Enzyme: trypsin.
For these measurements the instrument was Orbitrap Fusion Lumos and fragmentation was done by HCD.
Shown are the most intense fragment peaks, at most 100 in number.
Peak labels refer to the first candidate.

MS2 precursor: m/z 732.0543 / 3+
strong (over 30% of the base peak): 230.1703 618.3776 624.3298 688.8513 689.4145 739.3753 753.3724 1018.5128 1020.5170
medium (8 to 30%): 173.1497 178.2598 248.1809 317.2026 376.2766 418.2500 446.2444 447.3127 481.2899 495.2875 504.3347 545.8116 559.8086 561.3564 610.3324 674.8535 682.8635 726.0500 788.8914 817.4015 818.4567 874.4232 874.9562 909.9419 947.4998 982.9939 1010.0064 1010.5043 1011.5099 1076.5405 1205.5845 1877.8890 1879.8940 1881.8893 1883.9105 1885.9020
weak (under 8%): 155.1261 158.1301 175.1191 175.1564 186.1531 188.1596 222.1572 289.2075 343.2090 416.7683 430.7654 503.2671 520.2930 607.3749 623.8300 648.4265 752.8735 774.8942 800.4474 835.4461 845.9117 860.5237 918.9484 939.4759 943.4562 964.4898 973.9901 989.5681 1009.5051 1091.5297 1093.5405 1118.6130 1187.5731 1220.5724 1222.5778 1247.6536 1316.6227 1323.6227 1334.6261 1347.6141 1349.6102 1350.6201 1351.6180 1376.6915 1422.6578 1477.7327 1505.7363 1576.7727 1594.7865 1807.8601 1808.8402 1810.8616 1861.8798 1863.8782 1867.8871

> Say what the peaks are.
intact tag 230.1703 | a1 289.2075 | b1 317.2026 | y1 376.2766 | a2 418.2500 | b4++ 430.7654 | b2 446.2444 | y2 447.3127 | b5++ 495.2875 | b3 503.2671 | y3 504.3347 | b6++ 559.8086 | y4 561.3564 | y5 618.3776 | b7++ 624.3298 | b8++ 688.8513 | y6 689.4145 | parent-H2O+++ 726.0500 | b9++ 753.3724 | b10++ 788.8914 | y7-H2O 800.4474 | b11++ 817.4015 | y7 818.4567 | b12++ 845.9117 | b4 860.5237 | b13++ 874.4232 | y13++ 874.9562 | b14++ 909.9419 | y14++ 939.4759 | y8 947.4998 | b5 989.5681 | y9 1076.5405 | b6 1118.6130 | y10-H2O 1187.5731 | y10 1205.5845 | b7 1247.6536 | y11-H2O 1316.6227 | y11 1334.6261 | b8 1376.6915 | b9 1505.7363 | b10 1576.7727

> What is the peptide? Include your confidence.
* (tmt)-SEGK(tmt)EEEEEAGGGAK(tmt) (99%)